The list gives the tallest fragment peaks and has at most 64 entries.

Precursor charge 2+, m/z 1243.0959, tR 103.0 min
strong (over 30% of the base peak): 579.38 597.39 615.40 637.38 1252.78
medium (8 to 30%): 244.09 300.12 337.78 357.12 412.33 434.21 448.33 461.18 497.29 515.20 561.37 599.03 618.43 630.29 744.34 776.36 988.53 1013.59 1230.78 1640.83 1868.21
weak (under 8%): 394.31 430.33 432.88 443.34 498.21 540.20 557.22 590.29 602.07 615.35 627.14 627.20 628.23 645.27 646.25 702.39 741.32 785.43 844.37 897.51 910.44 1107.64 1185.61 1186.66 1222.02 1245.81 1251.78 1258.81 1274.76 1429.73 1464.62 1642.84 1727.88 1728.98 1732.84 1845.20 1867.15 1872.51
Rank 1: ENMAQALSPDMLATDLAYYLVR [0.60]; alternatively anything else [0.40]
Observed mass: 2484.177 Da
Marked peaks: y7 897.51 | y14 1640.83 | y15 1727.88 | b2 244.09 | b6 645.27 | b3-H2O 357.12 | b6-NH3 628.23 | b7-NH3 741.32

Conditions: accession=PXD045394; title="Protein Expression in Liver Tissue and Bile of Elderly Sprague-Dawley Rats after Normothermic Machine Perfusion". The analysed material came from Rattus norvegicus. Digestion protease: trypsin. The mass spectrometer used for acquisition was impact II.